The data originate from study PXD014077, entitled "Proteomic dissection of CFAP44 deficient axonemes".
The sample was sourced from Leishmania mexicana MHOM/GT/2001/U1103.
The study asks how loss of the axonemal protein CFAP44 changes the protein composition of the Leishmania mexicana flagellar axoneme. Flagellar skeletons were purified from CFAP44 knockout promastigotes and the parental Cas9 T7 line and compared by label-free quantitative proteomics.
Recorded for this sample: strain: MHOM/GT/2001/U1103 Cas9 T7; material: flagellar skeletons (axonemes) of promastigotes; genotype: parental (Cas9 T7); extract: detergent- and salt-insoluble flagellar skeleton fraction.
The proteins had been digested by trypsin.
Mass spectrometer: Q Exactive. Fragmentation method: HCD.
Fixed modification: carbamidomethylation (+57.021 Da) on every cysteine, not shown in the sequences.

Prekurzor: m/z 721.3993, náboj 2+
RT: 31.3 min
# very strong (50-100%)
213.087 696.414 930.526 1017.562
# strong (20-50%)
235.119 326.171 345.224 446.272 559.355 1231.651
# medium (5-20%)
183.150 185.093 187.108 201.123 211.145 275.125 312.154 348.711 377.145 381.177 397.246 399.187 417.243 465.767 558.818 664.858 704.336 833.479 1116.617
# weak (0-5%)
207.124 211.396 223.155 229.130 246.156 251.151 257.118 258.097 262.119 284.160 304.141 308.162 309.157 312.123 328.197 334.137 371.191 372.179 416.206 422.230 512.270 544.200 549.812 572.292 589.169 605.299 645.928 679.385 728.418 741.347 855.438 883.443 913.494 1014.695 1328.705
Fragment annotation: y2 +AR (246.156); y3 +V (345.224); y4 +T (446.272); y5 +I (559.355); y6 +H (696.414); y6^2 (348.711); y7 +H (833.479); y7^2 (417.243); y8 +P (930.526); y8^2 (465.767); y9 +S (1017.562); y10 +V (1116.617); y10^2 (558.818); y11 +D (1231.651); y12 +P (1328.705); y12^2 (664.858); b2 +LP (211.145); b3 +D (326.171); b5 +VS (512.270); b8 +PHH (883.443); y2-NH3 (229.130); y3-NH3 (328.197); y6-NH3 (679.385); y8-NH3 (913.494); y10-H2O^2 (549.812); b3-H2O (308.162); a2 (183.150); int. SP (185.093); int. VS (187.108); int. TV (201.123); int. PH-CO (207.124); int. PD (213.087); int. HI-CO (223.155); int. PH (235.119); int. HI (251.151); int. HH (275.125); int. VSP (284.160); int. PDV (312.154); int. PHH (372.179); int. PDVS (399.187)
Putative IDs:
* LPDVSPHHITVAR, probability 99%
Modified residues: none
Formula: C64H104N20O18
Monoisotopic mass: 1440.7837 Da
Precursor error: +0.2 ppm
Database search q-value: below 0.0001
Source protein: Flagellar radial spoke protein-like (LMXM_08_29_0660, E9AM12)
Residues: 274-286
Neutral mass: 1440.784 Da
Order taken from the database: A12-R13